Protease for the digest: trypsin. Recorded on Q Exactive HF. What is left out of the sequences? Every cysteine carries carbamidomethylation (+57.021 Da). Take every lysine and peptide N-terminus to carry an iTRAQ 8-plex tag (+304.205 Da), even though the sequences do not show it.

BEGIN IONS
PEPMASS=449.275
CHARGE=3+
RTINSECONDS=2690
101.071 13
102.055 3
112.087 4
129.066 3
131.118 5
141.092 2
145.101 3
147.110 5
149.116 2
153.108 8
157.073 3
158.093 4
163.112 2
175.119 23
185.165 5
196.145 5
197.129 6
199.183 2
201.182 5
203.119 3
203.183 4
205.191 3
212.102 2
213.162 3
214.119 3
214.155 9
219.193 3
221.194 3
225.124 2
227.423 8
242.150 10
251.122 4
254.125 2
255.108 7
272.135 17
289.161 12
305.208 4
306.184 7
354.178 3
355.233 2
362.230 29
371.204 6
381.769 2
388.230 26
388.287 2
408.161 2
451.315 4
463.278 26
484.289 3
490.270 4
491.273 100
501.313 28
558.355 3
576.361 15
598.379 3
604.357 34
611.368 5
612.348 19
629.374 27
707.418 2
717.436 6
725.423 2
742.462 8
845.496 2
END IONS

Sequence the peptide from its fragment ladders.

Precursor (3+) at m/z 449.275: neutral mass 1344.803 Da.

y fragments, read from the C-terminus, starting with one water and one proton (19.018):
y1 175.119: +156.101 = R
y2 289.161: +114.042 = N
y3 388.230: +99.069 = V
y4 501.313: +113.083 = L/I
y5 629.374: +128.061 = Q
y6 742.462: +113.088 = L/I
From the end of the y ladder to the whole peptide (MH+): 603.35 = a gap, left open

From the N-terminus, the b series, with one proton (1.007) as its origin:
b1 362.230: +361.223 = G with the terminal +304.21
b2 491.273: +129.043 = E
b3 604.357: +113.084 = L/I
b4 717.436: +113.079 = L/I
b5 845.496: +128.060 = Q

Answer: the peptide is GEILQIVNR, with calculated mass 1344.803 Da. These steps cannot tell L from I.

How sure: 99%
Explained peaks:
ion	m/z
y(1)	175.119
y(2)	289.161
y(3)	388.230
y(4)	501.313
y(5)	629.374
y(6)	742.462
b(1)	362.230
b(2)	491.273
b(3)	604.357
b(4)	717.436
b(5)	845.496
y(1)-NH3	158.093
y(2)-NH3	272.135
y(3)-NH3	371.204
y(4)-NH3	484.289
y(5)-NH3	612.348
y(6)-NH3	725.423
a(2)	463.278
a(3)	576.361
int VN	214.119
int LQ-CO	214.155
int LQ	242.150
int ILQ	355.233
Q immonium	101.071
E immonium	102.055
R-NH3 immonium	112.087